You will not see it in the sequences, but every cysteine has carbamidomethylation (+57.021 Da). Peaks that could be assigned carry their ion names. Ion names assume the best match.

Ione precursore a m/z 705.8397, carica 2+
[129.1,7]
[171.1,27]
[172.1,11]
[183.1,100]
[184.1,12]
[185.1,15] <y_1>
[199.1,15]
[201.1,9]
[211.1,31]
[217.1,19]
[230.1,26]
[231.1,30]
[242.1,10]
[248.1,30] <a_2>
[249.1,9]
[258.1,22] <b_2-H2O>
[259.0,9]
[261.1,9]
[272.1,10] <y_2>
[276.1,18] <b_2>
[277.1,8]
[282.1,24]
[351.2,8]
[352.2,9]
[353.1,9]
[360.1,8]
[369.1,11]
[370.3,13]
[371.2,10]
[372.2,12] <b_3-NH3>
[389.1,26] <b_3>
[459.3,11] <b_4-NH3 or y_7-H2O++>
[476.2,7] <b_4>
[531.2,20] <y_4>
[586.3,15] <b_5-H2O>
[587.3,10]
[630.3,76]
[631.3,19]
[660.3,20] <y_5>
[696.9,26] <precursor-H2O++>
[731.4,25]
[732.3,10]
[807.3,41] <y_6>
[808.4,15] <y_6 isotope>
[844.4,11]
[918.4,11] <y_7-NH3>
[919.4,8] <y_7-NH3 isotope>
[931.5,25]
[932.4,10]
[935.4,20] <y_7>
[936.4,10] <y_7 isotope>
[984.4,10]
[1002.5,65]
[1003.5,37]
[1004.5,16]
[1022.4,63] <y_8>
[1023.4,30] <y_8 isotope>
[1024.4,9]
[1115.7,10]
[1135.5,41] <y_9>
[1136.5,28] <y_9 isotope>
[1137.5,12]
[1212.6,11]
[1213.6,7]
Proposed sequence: QFLSQFEMQSR[Label:13C(6)15N(4)]
Est. probability: 0.99
Elemental formula: C55[13C]6H93N13[15N]4O19S
Error: +0.8 ppm
Explained intensity: 39%
Backbone bonds with an ion: 8 of 10
Protein match: Cleavage and polyadenylation specificity factor subunit 6 (CPSF6, Q16630)
Location: 162-172
Taxon: Homo sapiens
Stretches of unproven order: Q1-F2, M8-Q9

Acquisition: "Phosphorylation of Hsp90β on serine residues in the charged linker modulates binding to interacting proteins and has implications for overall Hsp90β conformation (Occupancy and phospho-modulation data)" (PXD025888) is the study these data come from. The specimen is from Homo sapiens. The experiment used Orbitrap Fusion as its mass spectrometer. Fragments were measured at unit resolution, so match them within 0.5 m/z.